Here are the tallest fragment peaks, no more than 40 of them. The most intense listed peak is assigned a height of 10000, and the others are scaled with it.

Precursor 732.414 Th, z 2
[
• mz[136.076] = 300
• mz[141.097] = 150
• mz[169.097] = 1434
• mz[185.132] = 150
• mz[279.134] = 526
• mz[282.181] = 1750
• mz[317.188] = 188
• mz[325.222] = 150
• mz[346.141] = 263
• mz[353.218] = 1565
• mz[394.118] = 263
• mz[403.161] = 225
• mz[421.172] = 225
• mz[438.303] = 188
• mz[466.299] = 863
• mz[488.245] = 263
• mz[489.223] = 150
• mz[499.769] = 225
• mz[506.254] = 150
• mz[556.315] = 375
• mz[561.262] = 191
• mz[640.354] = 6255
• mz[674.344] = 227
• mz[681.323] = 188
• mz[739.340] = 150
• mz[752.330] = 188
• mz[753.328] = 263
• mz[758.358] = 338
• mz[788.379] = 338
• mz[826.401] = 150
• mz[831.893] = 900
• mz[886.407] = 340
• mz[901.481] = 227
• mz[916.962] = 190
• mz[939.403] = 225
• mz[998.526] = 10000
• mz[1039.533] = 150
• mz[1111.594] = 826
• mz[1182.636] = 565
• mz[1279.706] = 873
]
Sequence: ALPALPINIEDAAR [almost certain, 99%]
Theoretical neutral mass: 1462.8144 Da
Explained intensity: 82%
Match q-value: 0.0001
Stretches of unproven order: A1-L2, E10-D11, A12-R14
Identified fragments: int PA 169.097, b3 282.181, y3 317.188, a4 325.222, b4 353.218, a5 438.303, b5 466.299, y9²⁺ 499.769, y10²⁺ 556.315, y5 561.262, y12²⁺ 640.354, y6 674.344, y7 788.379, y8 901.481, y9 998.526, y10 1111.594, y11 1182.636, y12 1279.706

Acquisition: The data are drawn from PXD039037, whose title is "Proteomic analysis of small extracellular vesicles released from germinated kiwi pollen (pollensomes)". Sample source (organism): Actinidia chinensis. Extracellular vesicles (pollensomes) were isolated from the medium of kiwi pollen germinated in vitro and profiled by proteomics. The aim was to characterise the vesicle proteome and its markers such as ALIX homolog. Recorded for this sample: material: extracellular vesicles from pollen; treatment: germinated pollen; medium: germination medium (10% sucrose, boric acid, calcium nitrate). Peptides were produced with trypsin as the protease. Run on TripleTOF 6600.